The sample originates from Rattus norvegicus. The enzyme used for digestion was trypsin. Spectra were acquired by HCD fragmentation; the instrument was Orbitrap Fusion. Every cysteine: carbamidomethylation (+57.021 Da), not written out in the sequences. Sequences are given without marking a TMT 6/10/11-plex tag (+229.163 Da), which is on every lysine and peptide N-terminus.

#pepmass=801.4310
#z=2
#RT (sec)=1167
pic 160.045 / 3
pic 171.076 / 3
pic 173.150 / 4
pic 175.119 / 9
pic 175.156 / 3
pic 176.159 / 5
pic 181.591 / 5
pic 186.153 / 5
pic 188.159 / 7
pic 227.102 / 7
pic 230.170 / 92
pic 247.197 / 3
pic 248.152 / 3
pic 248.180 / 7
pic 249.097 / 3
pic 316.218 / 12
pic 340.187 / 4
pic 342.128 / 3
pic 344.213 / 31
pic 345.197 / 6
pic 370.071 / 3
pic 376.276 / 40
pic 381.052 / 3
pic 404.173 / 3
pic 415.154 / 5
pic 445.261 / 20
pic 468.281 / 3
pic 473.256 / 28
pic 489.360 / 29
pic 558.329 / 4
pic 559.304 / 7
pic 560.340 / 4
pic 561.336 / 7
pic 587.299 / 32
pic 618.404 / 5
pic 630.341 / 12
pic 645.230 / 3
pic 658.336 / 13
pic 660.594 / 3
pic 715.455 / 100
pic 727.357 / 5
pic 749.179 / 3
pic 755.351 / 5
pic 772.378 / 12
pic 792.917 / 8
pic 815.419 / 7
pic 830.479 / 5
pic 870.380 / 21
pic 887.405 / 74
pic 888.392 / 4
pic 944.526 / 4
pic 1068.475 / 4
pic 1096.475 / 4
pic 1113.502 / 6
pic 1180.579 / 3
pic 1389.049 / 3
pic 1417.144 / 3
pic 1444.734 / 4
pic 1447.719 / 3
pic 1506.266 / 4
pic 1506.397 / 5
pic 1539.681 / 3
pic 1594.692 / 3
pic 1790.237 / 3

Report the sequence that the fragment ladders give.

The precursor at m/z 801.4310 with charge 2+ has a neutral mass of 1600.847 Da.

Here is the y series, read from the C-terminus and starting from water plus a proton (19.018):
y1 376.276: +357.258 = K(+229.16)
y2 489.360: +113.084 = L/I
y3 618.404: +129.044 = E
y4 715.455: +97.051 = P
y5 830.479: +115.024 = D
y6 944.526: +114.047 = N
Last y ion to MH+: 657.33 = a gap, not read here

With a proton (1.007) as the starting point, the b ladder from the N-terminus reads:
b1 344.213: +343.206 = N with the terminal +229.16
b2 473.256: +129.043 = E
b3 587.299: +114.043 = N
b4 658.336: +71.037 = A
b5 772.378: +114.042 = N
b6 887.405: +115.027 = D
b8 1113.502: +226.097 = a gap, perhaps E + P
From the final b ion to the full peptide (MH+, water subtracted): 470.34 = a gap, perhaps K(+229.16) + L/I

Sequence matched: NENANDPELK (theoretical mass 1600.846 Da). The mass differences alone cannot distinguish L from I.

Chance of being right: 0.99
Labelled peaks:
  227.102 internal-PE
  230.170 intact tag
  316.218 a1
  340.187 internal-PEL
  342.128 internal-DPE
  344.213 b1
  376.276 y1
  445.261 a2
  473.256 b2
  489.360 y2
  559.304 a3
  587.299 b3
  618.404 y3
  630.341 a4
  658.336 b4
  715.455 y4
  755.351 b5-NH3
  772.378 b5
  792.917 precursor-NH3^2+
  830.479 y5
  870.380 b6-NH3
  887.405 b6
  944.526 y6
  1096.475 b8-NH3
  1113.502 b8